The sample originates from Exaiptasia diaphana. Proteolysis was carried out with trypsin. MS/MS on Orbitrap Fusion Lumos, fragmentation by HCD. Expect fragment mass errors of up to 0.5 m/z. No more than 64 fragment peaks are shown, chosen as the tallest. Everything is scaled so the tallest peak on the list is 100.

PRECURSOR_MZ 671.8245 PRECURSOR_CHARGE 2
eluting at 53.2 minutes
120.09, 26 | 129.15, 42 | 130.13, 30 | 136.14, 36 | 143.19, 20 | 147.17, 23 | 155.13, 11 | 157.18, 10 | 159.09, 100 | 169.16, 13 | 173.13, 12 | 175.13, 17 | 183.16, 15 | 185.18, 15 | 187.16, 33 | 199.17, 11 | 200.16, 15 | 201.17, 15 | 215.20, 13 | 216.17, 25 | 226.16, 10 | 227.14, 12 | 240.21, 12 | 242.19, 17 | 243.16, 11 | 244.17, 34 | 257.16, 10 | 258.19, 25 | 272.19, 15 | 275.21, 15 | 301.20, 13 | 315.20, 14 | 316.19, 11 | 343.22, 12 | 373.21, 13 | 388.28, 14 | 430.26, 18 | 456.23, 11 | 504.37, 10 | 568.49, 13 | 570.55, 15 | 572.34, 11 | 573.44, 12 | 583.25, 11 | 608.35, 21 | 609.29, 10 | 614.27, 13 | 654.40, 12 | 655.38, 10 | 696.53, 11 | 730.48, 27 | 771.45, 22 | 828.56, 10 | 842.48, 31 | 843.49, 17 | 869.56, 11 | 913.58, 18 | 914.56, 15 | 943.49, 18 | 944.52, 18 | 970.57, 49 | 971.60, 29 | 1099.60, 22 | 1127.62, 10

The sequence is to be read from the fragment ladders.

The precursor sits at m/z 671.8245 with charge 2+, so the neutral mass is 1341.634 Da.

For the y series, read from the C-terminus and start from water plus a proton (19.018):
y1 147.17: +128.15 = K/Q
y2 275.21: +128.04 = K/Q
y3 388.28: +113.07 = L/I
y5 608.35: +220.07 = possibly G + Y (order not shown)
y6 771.45: +163.10 = Y
y7 842.48: +71.03 = A
y8 913.58: +71.10 = A
y9 970.57: +56.99 = G
Delta mass, final y ion to intact peptide (MH+): 372.07 = a mass that would fit W + W

Start at 1.007 (a proton) and follow the b series from the N-terminus:
b ion 187.16: +186.15 = possibly W, or A + D, or E + G, or S + V (order not shown)
b ion 373.21: +186.05 = W
b ion 430.26: +57.05 = G
b ion 572.34: +142.08 = a mass that would fit A + A

From these steps alone: <186.15>WGAAY<220.07>L(K/Q)(K/Q). Mass does not tell L from I, so L stands for either.

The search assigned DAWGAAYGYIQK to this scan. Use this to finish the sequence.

186.15 = DA (calculated 186.064)
220.07 = GY (calculated 220.085)
Its calculated mass is 1341.635 Da, and the precursor gives 1341.634.

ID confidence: very strong, 99%
Labelled peaks:
129.15 → y1-H2O
136.14 → imm. Y
147.17 → y1
169.16 → b2-H2O
187.16 → b2
257.16 → y2-H2O
258.19 → y2-NH3
275.21 → y2
373.21 → b3
388.28 → y3
430.26 → b4
572.34 → b6
608.35 → y5
609.29 → y5 M+1
771.45 → y6
842.48 → y7
843.49 → y7 M+1
913.58 → y8
970.57 → y9
971.60 → y9 M+1